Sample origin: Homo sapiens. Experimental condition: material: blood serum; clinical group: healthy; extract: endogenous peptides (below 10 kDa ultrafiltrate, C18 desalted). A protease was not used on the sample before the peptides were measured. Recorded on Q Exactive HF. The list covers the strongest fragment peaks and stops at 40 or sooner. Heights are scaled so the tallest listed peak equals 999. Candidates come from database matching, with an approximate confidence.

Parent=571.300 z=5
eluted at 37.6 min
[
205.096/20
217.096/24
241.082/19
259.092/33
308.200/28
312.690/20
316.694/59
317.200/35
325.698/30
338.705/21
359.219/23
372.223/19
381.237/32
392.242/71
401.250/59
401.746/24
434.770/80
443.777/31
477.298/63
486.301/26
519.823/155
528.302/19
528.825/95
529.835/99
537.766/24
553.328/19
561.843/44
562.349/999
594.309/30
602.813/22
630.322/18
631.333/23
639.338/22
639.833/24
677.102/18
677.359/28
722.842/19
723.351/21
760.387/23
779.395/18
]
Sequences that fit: {"ALKDEEKMELQEIQLKEAKHIAEE": 0.60}
Peak assignments: 259.092 (y2-H2O+) | 537.766 (b9++) | 594.309 (b10++) | 639.338 (y11-H2O++) | 639.833 (y11-NH3++) | 722.842 (b12++) | 779.395 (b13++)